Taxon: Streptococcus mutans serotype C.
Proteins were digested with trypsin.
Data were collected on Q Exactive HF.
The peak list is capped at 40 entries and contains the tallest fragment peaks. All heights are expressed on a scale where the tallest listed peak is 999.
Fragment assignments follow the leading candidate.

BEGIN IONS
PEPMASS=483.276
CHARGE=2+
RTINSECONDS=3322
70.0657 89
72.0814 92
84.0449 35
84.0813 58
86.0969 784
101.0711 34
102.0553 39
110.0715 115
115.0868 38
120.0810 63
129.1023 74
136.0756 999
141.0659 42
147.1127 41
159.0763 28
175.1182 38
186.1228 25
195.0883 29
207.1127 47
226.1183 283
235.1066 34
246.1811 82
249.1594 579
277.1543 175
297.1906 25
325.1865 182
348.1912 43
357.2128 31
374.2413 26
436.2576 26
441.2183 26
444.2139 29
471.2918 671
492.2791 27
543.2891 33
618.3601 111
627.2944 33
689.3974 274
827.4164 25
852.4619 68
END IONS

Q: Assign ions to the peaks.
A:
y1 +K: 147.1127
y2 +V: 246.1811
y3 +Q: 374.2413
y4 +P: 471.2918
y5 +F: 618.3601
y6 +A: 689.3974
y7 +Y: 852.4619
b2 +LY: 277.1543
b3 +A: 348.1912
y1-H2O: 129.1023
y3-NH3: 357.2128
a2: 249.1594
internal YA-CO: 207.1127
internal PQ: 226.1183
internal YA: 235.1066
internal PQV: 325.1865
immonium P: 70.0657
immonium V: 72.0814
immonium Q-NH3: 84.0449
immonium K-NH3: 84.0813
immonium L/I: 86.0969
immonium Q: 101.0711
immonium F: 120.0810
immonium Y: 136.0756

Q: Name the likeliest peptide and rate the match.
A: LYAFPQVK - confident

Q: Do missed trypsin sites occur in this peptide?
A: No.

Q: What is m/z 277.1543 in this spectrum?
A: For m/z 277.1543, the assignment is b2: the first 2 residues (LY), charge 1+.

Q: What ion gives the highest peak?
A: m/z: 136.0756 | Ion: immonium Y | Description: the immonium ion of tyrosine

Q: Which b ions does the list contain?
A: b2 and b3.